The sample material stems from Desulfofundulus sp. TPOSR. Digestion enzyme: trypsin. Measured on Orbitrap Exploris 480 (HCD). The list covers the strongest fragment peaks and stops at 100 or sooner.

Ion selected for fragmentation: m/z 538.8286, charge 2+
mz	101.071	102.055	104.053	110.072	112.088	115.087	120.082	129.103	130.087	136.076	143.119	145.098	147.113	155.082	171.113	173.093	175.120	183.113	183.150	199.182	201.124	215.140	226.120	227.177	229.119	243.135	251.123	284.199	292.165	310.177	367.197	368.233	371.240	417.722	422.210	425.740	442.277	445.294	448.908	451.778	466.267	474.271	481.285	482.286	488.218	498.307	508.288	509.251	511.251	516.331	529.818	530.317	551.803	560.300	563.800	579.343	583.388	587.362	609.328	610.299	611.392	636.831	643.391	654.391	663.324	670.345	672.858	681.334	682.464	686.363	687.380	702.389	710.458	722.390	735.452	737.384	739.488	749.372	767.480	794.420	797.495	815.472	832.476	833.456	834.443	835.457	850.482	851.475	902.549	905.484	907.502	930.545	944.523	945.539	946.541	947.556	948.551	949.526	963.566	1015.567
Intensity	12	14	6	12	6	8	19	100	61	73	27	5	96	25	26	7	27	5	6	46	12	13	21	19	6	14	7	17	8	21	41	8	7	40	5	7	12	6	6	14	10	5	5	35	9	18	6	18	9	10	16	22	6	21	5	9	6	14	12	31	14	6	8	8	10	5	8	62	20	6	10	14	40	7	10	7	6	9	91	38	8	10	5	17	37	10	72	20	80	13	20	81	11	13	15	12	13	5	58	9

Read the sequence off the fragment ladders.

Precursor at m/z 538.8286 and 2+, hence neutral mass 1075.643 Da.

The y-ion series, read from the C-terminus, with a start of 19.018 (water plus a proton):
y1 147.113: +128.095 = K
y2 310.177: +163.064 = Y
y3 367.197: +57.020 = G
y4 466.267: +99.070 = V
y6 735.452: +269.185 = a gap that could be L/I + R
y7 850.482: +115.030 = D
y8 963.566: +113.084 = L/I
From the end of the y ladder to the whole peptide (MH+): 113.08 = L/I

b series, read from the N-terminus, starting from a proton (1.007):
b2 227.177: +226.170 = a mass that would fit L/I + L/I
b4 498.307: +271.130 = a gap that could be D + R
b5 611.392: +113.085 = L/I
b6 710.458: +99.066 = V
b7 767.480: +57.022 = G
b8 930.545: +163.065 = Y
What remains between the final b ion and the whole peptide (MH+, less water)? 128.09 = K

The complement of y 735.452 lies 156.10 from b 498.307: R

Assigned peptide ILDRLVGYK, theoretical mass 1075.639 Da. The mass differences alone cannot distinguish L from I.

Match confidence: 0.99
Peak annotations:
112.09 imm(R-NH3)
129.10 y1-H2O+
130.09 y1-NH3+
136.08 imm(Y)
147.11 y1+
199.18 a2+
201.12 internal LD-CO
227.18 b2+
229.12 internal LD
292.17 y2-H2O+
310.18 y2+
367.20 y3+
368.23 y6++
425.74 y7++
466.27 y4+
482.29 y8++
498.31 b4+
529.82 precursor-H2O++
530.32 precursor-NH3++
611.39 b5+
682.46 a6+
710.46 b6+
735.45 y6+
739.49 a7+
767.48 b7+
832.48 y7-H2O+
833.46 y7-NH3+
850.48 y7+
902.55 a8+
930.55 b8+
946.54 y8-NH3+
963.57 y8+